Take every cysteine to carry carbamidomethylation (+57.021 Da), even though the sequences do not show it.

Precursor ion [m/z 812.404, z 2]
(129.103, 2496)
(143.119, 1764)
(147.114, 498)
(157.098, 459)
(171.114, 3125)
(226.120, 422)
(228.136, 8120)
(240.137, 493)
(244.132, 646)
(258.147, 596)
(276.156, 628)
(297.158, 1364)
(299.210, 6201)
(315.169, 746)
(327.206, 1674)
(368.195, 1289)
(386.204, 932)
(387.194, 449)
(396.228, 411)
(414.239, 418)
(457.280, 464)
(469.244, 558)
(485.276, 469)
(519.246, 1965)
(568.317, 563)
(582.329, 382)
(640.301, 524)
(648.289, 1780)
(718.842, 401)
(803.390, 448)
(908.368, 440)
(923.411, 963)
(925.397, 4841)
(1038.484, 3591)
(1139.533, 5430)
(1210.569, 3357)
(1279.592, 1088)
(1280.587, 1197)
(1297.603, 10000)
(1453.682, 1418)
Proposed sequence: VAGVSATLNYENEEK (very strong)
Elemental formula: C69H110N18O27
Calculated monoisotopic mass: 1622.7788 Da
Source protein: von Willebrand factor A domain-containing protein 5A (VWA5A, O00534)
Location: 30-44
Organism: Homo sapiens
What each peak is:
129.103 y1-H2O+
143.119 a2+
147.114 y1+
157.098 int GV
171.114 b2+
226.120 int GVS-H2O
228.136 b3+
244.132 int GVS
258.147 y2-H2O+
276.156 y2+
299.210 a4+
315.169 int AGVS
327.206 b4+
387.194 y3-H2O+
396.228 b5-H2O+
414.239 b5+
457.280 a6+
485.276 b6+
519.246 y4+
568.317 b7-H2O+
640.301 y11-H2O++
648.289 y5+
718.842 y13-NH3++
908.368 y7-NH3+
925.397 y7+
1038.484 y8+
1139.533 y9+
1210.569 y10+
1279.592 y11-H2O+
1280.587 y11-H2O+ M+1
1297.603 y11+
1453.682 y13+

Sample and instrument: Source species: Homo sapiens. Peptides were fragmented with HCD.